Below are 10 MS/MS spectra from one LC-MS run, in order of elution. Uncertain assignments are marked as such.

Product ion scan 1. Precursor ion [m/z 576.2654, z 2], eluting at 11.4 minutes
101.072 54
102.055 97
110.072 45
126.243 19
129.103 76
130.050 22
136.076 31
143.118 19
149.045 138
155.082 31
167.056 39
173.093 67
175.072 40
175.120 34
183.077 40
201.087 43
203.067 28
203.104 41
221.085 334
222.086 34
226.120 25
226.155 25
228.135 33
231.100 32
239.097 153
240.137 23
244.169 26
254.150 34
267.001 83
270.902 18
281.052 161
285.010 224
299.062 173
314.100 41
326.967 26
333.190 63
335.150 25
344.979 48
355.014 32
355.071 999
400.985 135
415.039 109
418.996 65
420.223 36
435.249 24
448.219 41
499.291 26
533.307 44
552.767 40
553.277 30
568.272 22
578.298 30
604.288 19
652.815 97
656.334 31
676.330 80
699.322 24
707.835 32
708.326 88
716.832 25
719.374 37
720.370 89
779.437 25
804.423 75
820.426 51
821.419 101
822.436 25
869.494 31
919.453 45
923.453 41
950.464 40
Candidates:
- DSETGELSGTR (90%)
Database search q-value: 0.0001
Residues the ladder does not order: D1-S2, G5-E6, G9-T10
Labelled peaks:
- Imm-E, 102.055
- y3, 333.190
- y8, 820.426
- y5, 533.307
- b3-18, 314.100
- a2, 175.072
- y7, 719.374
- y4, 420.223
- y1, 175.120
- b2, 203.067

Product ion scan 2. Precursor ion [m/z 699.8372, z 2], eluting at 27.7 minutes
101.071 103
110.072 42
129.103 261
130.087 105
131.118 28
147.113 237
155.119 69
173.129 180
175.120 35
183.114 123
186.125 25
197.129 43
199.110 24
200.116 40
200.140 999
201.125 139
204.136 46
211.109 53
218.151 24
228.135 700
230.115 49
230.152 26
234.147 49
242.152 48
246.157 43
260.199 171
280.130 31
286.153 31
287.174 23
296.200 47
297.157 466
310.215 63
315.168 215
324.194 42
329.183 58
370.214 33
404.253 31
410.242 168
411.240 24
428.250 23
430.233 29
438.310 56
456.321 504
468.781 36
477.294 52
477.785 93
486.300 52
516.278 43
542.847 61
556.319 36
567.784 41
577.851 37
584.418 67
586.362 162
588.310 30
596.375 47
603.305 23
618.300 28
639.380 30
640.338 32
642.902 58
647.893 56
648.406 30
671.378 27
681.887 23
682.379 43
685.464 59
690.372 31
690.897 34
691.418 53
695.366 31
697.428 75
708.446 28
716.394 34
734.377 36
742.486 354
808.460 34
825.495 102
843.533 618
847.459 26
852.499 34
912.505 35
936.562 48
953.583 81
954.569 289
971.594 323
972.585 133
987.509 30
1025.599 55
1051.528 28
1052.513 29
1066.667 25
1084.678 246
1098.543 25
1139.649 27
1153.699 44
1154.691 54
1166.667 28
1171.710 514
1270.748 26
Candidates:
- SIM[Oxidation]GM[Oxidation]LNSEGLSK (90%)
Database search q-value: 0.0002
Residues the ladder does not order: S1-I2, G4-M5, N7-E9, G10-L11
Labelled peaks:
- y1-18, 129.103
- y1, 147.113
- a2, 173.129
- b2, 201.125
- b2-18, 183.114
- y1-17, 130.087
- y2, 234.147
- y5-17, 516.278
- y7, 734.377
- y4, 404.253
- y10, 1051.528
- y8, 847.459
- y6-17, 603.305

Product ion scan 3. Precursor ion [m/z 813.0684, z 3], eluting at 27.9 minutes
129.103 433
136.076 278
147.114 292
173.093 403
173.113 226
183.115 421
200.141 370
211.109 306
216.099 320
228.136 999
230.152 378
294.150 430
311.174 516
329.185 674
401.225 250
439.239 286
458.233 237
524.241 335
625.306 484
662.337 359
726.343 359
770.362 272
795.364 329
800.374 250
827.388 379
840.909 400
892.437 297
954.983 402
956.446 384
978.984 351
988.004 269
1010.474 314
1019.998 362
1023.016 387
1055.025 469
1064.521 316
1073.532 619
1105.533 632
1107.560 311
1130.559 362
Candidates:
- INTAEIDRPEVATAETTTTEM[Oxidation]K (90%)
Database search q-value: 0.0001
Residues the ladder does not order: I1-N2, A4-E5, I6-D7, R8-A14, T19-E20
Labelled peaks:
- b2, 228.136
- b3, 329.185
- y20^2, 1105.533
- y20-64^2, 1073.532
- b3-18, 311.174
- y19^2, 1055.025
- y1-18, 129.103
- y2, 294.150
- internal TA, 173.093
- y17^2, 954.983
- y15^2, 840.909
- y19-64^2, 1023.016
- y8, 956.446
- y7, 827.388
- y2-64, 230.152
- a2, 200.141
- y6-64, 662.337
- y6, 726.343
- y4, 524.241
- internal NT, 216.099
- y10-64, 1064.521
- y18-18^2, 1010.474
- b2-17, 211.109
- y8-64, 892.437
- y1, 147.114

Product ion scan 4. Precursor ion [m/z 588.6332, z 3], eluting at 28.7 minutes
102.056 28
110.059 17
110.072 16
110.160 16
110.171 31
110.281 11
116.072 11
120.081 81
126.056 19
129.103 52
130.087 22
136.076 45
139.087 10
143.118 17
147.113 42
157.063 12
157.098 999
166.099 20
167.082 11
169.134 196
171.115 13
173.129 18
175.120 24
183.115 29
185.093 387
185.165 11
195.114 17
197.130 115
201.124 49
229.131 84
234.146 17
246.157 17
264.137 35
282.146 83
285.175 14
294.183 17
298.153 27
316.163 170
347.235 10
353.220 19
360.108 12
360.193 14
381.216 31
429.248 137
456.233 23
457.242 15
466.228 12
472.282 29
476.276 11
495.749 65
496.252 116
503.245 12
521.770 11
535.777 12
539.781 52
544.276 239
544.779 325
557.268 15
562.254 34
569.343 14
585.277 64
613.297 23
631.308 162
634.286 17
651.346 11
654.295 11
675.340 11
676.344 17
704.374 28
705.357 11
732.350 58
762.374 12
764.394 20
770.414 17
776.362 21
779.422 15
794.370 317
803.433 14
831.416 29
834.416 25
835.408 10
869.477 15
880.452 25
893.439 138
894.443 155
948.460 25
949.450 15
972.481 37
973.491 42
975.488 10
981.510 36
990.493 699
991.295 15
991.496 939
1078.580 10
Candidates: none found

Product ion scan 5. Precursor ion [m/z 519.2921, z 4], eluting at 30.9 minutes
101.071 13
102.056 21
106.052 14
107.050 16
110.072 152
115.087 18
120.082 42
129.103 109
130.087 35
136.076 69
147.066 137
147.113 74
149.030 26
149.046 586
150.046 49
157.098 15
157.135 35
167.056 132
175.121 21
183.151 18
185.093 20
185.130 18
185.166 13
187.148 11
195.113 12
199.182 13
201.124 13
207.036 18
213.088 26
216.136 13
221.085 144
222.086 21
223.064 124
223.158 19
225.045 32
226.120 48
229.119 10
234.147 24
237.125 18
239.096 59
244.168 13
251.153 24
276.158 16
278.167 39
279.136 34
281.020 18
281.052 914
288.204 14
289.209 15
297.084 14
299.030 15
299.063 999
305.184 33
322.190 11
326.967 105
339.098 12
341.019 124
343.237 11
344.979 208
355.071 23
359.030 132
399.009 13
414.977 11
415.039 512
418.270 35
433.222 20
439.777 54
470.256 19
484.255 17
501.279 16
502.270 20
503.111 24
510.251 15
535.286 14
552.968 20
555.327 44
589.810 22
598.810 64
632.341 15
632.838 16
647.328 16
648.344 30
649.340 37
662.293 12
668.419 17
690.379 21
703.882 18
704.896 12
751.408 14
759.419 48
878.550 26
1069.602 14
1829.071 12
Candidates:
- EFRPTKPQPDPLLHIASK (90%)
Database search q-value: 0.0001
Residues the ladder does not order: E1-R3, P4-K6, P7-D10
Labelled peaks:
- Imm-H, 110.072
- y1-18, 129.103
- y1, 147.113
- b10^2, 598.810
- y8^2, 439.777
- b6, 759.419
- y5, 555.327
- Imm-F, 120.082
- y5^2, 278.167
- y4, 418.270
- y1-17, 130.087
- y3, 305.184
- y8, 878.550
- y2, 234.147
- b10-18^2, 589.810
- a1, 102.056
- b3, 433.222
- b14^3, 552.968
- b12^2, 703.882
- b8-17^2, 484.255
- y6, 668.419
- b11^2, 647.328
- b13-18^2, 751.408
- Imm-Q, 101.071
- y2-18, 216.136
- y4-17^2, 201.124

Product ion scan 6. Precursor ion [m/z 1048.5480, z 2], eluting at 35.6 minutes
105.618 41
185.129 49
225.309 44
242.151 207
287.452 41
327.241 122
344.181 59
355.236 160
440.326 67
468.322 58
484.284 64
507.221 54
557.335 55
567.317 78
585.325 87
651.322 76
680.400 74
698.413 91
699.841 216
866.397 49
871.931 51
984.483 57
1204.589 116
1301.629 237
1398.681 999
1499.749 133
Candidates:
- ALGLLETPPPQESTEKEEK (90%)
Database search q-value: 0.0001
Residues the ladder does not order: A1-L2, E6-T7, P9-K19
Labelled peaks:
- y12, 1398.681
- y11, 1301.629
- y12^2, 699.841
- b3, 242.151
- b4, 355.236
- a4, 327.241
- b7, 698.413
- y11^2, 651.322
- b7-18, 680.400
- a5, 440.326
- internal LET, 344.181
- b5, 468.322
- b2, 185.129

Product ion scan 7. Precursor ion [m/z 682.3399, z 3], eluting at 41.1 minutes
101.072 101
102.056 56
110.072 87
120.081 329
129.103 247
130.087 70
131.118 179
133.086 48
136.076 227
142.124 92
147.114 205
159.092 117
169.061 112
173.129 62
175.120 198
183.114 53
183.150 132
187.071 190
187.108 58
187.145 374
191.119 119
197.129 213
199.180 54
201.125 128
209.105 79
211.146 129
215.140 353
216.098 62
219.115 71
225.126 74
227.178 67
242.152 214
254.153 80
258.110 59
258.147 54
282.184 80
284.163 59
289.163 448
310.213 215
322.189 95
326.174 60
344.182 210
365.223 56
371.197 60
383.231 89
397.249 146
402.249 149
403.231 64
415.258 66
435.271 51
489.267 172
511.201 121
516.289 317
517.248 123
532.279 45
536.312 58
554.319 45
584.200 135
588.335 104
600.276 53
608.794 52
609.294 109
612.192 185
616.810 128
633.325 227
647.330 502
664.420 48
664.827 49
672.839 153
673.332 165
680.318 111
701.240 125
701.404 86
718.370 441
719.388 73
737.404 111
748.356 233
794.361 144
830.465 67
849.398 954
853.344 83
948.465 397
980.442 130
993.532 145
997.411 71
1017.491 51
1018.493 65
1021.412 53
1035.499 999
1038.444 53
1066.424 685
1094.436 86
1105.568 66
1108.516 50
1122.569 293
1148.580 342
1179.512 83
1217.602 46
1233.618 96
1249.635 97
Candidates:
- AHLISSQLSQWNYNNNR (90%)
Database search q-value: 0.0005
Residues the ladder does not order: A1-H2, S5-Q7, L8-S9
Labelled peaks:
- y2, 289.163
- Imm-Y, 136.076
- y1, 175.120
- y6, 794.361
- y7, 980.442
- y4, 517.248
- Imm-W, 159.092
- y5, 680.318
- b7, 737.404
- Imm-Q, 101.072
- b3, 322.189
- Imm-H, 110.072
- b2, 209.105
- b7-18, 719.388
- b4, 435.271
- y8, 1108.516
Probably co-isolated: LTISVTDTEVER (2+, m/z 681.86): b2 215.140, y3 403.231, b4 415.258, y4 532.279, y5 633.325, y6 748.356, y7 849.398, y8 948.465, y9 1035.499, y10 1148.580, y11 1249.635

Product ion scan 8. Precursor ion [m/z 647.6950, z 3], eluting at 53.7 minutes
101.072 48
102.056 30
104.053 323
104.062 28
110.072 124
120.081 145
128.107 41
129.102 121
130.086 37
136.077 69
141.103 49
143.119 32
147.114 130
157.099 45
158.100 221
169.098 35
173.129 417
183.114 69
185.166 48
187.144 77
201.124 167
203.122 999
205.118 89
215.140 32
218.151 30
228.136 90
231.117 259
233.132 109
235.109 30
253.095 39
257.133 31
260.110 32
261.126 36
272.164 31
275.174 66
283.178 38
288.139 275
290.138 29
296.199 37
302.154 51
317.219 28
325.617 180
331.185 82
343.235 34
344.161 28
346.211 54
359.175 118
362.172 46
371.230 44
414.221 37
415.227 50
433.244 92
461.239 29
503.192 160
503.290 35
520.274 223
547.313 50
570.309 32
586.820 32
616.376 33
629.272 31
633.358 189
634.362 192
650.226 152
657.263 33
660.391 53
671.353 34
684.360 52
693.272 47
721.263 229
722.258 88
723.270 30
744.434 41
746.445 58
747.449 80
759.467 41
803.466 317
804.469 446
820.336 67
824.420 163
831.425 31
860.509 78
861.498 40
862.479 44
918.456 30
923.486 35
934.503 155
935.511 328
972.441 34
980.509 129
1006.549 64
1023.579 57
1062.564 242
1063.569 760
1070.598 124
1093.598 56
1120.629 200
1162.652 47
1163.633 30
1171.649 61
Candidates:
- SIFTALHTPTQQIQLSR (98%)
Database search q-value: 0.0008
Residues the ladder does not order: S1-I2, F3-A5, P9-Q11, Q14-R17
Labelled peaks:
- a2, 173.129
- b5, 520.274
- b6, 633.358
- b2, 201.124
- Imm-F, 120.081
- Imm-H, 110.072
- y9, 1070.598
- b2-18, 183.114
- y10, 1171.649
- Imm-Q, 101.072
- y6, 744.434
- y4, 503.290
- y5, 616.376

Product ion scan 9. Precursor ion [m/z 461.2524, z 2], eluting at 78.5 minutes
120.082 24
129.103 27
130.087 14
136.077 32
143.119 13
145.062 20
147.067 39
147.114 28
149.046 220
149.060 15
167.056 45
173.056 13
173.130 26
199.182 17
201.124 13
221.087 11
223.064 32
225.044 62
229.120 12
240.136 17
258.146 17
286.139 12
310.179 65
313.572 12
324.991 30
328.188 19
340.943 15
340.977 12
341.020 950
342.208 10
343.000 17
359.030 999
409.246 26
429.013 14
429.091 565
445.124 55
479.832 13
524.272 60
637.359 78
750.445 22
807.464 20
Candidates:
- [Acetyl]-IELDYVK (90%)
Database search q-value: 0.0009
Residues the ladder does not order: I1-E2, Y5-V6
Labelled peaks:
- y5, 637.359
- y5-18^2, 310.179
- y4, 524.272
- Imm-Y, 136.077
- y1, 147.114
- y1-18, 129.103
- y3, 409.246
- y1-17, 130.087

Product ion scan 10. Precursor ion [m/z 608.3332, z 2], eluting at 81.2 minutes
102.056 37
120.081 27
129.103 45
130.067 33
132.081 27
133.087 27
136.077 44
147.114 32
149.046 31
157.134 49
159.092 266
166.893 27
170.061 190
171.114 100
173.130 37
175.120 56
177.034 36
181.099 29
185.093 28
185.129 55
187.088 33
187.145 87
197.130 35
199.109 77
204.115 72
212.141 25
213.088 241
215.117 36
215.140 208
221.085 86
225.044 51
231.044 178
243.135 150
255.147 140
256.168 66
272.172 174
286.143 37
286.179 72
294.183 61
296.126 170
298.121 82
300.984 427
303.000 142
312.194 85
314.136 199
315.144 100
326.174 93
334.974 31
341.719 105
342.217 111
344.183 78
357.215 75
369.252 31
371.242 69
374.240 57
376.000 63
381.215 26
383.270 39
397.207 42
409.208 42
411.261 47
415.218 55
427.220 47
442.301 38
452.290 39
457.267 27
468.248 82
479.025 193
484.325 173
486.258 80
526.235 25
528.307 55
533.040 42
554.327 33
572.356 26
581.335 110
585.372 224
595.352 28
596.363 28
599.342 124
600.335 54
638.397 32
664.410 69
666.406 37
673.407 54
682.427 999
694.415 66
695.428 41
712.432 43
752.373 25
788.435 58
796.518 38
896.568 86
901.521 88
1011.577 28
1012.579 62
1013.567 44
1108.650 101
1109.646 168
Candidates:
- WQIDWLNLK (90%)
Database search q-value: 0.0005
Residues the ladder does not order: W1-Q2, W5-L6, N7-L8
Labelled peaks:
- Imm-W, 159.092
- b2, 315.144
- y7, 901.521
- b2-17, 298.121
- y3-17, 357.215
- y6, 788.435
- y3, 374.240
- y5, 673.407
- y1-18, 129.103
- y1, 147.114
- y8-18, 1011.577
- b4-17, 526.235

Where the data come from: Sample from Saccharomyces cerevisiae. enzyme=trypsin. Fragmented by HCD.